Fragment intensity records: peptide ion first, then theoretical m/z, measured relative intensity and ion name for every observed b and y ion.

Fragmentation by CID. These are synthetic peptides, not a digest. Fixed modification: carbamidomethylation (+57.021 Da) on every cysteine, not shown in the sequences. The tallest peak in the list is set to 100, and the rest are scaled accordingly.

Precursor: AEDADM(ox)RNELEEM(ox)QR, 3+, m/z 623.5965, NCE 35
    175.119:1% (y1+)
    201.087:6% (b2+)
    225.610:1% (y3++)
    290.131:1% (y4++)
    303.178:2% (y2+)
    316.114:5% (b3+)
    354.653:1% (y5++)
    387.151:2% (b4+)
    403.161:1% (b7++)
    411.195:3% (y6++)
    450.213:5% (y3+)
    460.182:2% (b8++)
    475.716:1% (y7++)
    502.178:3% (b5+)
    524.704:10% (b9++)
    579.255:16% (y4+)
    581.246:20% (b10++)
    610.788:2% (y9++)
    645.767:7% (b11++)
    649.213:1% (b6+)
    684.306:12% (y10++)
    708.298:29% (y5+)
    710.288:6% (b12++)
    741.819:18% (y11++)
    777.338:17% (y12++)
    783.806:2% (b13++)
    805.315:1% (b7+)
    821.382:11% (y6+)
    834.851:100% (y13++)
    847.835:4% (b14++)
    899.373:2% (y14++)
    919.357:1% (b8+)
    950.425:1% (y7+)
    1048.400:3% (b9+)
    1064.468:1% (y8+)
    1161.484:1% (b10+)
    1220.569:1% (y9+)
    1290.527:1% (b11+)
    1367.604:1% (y10+)
    1419.569:1% (b12+)

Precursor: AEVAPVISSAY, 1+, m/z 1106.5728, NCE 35
    340.150:1% (y3+)
    371.193:3% (b4+)
    427.182:1% (y4+)
    468.245:5% (b5+)
    540.266:5% (y5+)
    567.314:17% (b6+)
    639.335:1% (y6+)
    680.398:40% (b7+)
    736.388:71% (y7+)
    767.430:23% (b8+)
    807.425:26% (y8+)
    854.462:31% (b9+)
    906.493:6% (y9+)
    925.499:100% (b10+)
    1035.536:1% (y10+)

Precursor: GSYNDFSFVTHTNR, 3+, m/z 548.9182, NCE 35
    175.119:1% (y1+)
    264.138:2% (y4++)
    289.162:1% (y2+)
    308.124:1% (b3+)
    314.662:5% (y5++)
    364.196:8% (y6++)
    390.210:3% (y3+)
    422.167:4% (b4+)
    437.730:11% (y7++)
    481.246:26% (y8++)
    527.268:14% (y4+)
    537.194:88% (b5+)
    554.780:9% (y9++)
    612.294:49% (y10++)
    628.273:9% (b11++)
    628.316:9% (y5+)
    669.315:100% (y11++)
    678.796:1% (b12++)
    727.385:3% (y6+)
    750.847:84% (y12++)
    771.294:1% (b7+)
    874.453:1% (y7+)
    918.363:1% (b8+)
    961.485:1% (y8+)
    1017.431:1% (b9+)
    1108.553:1% (y9+)
    1118.479:1% (b10+)

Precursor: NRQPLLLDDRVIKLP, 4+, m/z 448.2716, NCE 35
    136.079:1% (b2++)
    179.128:1% (y3++)
    200.109:1% (b3++)
    229.155:1% (y2+)
    235.670:1% (y4++)
    242.506:1% (y6+++)
    248.635:19% (b4++)
    271.151:1% (b2+)
    285.205:1% (y5++)
    305.177:22% (b5++)
    356.885:7% (y9+++)
    357.250:7% (y3+)
    361.719:23% (b6++)
    363.255:1% (y6++)
    394.580:13% (y10+++)
    399.210:23% (b3+)
    407.895:1% (b10+++)
    418.261:5% (b7++)
    420.769:6% (y7++)
    432.275:1% (y11+++)
    440.918:1% (b11+++)
    464.626:10% (y12+++)
    470.334:1% (y4+)
    475.775:3% (b8++)
    478.282:15% (y8++)
    478.612:15% (b12+++)
    496.263:1% (b4+)
    507.312:1% (y13+++)
    521.311:1% (b13+++)
    533.288:1% (b9++)
    534.824:39% (y9++)
    559.345:1% (y14+++)
    569.402:1% (y5+)
    591.366:100% (y10++)
    609.347:8% (b5+)
    611.339:1% (b10++)
    647.908:1% (y11++)
    660.873:1% (b11++)
    696.435:1% (y12++)
    717.415:1% (b12++)
    722.431:2% (b6+)
    725.503:1% (y6+)
    760.464:1% (y13++)
    781.462:1% (b13++)
    835.515:1% (b7+)
    840.530:1% (y7+)
    955.557:1% (y8+)
    1068.641:1% (y9+)

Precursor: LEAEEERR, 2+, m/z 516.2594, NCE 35
    175.119:38% (y1+)
    243.134:21% (b2+)
    295.156:12% (y4++)
    314.171:18% (b3+)
    331.220:33% (y2+)
    395.196:100% (y6++)
    429.204:6% (b7++)
    459.717:20% (y7++)
    460.263:31% (y3+)
    572.256:15% (b5+)
    589.305:12% (y4+)
    701.299:22% (b6+)
    857.400:22% (b7+)
    918.428:3% (y7+)

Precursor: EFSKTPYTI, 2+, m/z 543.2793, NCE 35
    233.150:44% (y2+)
    246.626:1% (b4++)
    277.118:8% (b2+)
    297.150:1% (b5++)
    361.708:3% (y6++)
    364.150:1% (b3+)
    396.213:10% (y3+)
    405.224:11% (y7++)
    427.208:1% (b7++)
    477.732:23% (b8++)
    492.245:4% (b4+)
    493.266:100% (y4+)
    593.293:6% (b5+)
    594.313:59% (y5+)
    690.346:1% (b6+)
    722.408:14% (y6+)
    809.440:34% (y7+)
    853.409:5% (b7+)
    954.457:7% (b8+)
    956.509:1% (y8+)